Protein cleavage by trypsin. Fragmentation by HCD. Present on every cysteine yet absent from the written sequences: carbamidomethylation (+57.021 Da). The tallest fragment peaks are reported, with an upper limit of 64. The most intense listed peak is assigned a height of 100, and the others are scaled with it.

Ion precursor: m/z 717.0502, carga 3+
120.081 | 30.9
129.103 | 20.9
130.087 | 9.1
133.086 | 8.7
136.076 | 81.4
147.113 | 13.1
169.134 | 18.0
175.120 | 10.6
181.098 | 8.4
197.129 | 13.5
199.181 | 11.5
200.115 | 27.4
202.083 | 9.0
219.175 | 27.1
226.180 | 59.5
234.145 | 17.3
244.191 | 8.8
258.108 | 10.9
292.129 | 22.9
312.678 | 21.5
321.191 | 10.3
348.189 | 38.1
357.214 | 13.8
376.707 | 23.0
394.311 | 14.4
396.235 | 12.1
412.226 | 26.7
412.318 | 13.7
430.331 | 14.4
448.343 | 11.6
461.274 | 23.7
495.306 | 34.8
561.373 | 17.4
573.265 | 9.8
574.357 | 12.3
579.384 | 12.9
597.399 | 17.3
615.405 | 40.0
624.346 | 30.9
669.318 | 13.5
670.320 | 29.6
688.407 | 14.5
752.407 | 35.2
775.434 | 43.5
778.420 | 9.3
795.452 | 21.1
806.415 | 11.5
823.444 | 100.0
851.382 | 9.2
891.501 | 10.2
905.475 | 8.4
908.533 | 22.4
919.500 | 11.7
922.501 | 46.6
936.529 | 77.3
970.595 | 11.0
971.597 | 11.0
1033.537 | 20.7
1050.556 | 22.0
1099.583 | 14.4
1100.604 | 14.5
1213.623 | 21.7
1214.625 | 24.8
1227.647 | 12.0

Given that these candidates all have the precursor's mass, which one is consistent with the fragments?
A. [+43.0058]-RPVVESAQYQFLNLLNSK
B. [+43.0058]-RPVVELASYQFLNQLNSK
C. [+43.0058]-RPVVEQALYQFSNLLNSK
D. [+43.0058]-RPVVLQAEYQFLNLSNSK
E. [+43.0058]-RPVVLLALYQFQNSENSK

[+43.0058]-RPVVEQALYQFSNLLNSK, listed as C. Matched b and y ion counts: 11 for A, 9 for B, 21 for C, 13 for D and 6 for E.

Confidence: high
Annotation:
120.081,F immonium
129.103,y1-H2O
130.087,y1-NH3
136.076,Y immonium
147.113,y1
169.134,int PV-CO
197.129,int PV
200.115,b1
202.083,int SN
234.145,y2
258.108,int EQ
292.129,int YQ
312.678,b5 2+
348.189,y3
376.707,b6 2+
396.235,b3
412.226,b7 2+
461.274,y4
495.306,b4
574.357,y5
624.346,b5
752.407,b6
775.434,y7
795.452,a7
806.415,b7-NH3
823.444,b7
905.475,y8-NH3
908.533,a8
919.500,b8-NH3
922.501,y8
936.529,b8
1033.537,y9-NH3
1050.556,y9
1099.583,b9
1213.623,y10
1214.625,y10 13C
1227.647,b10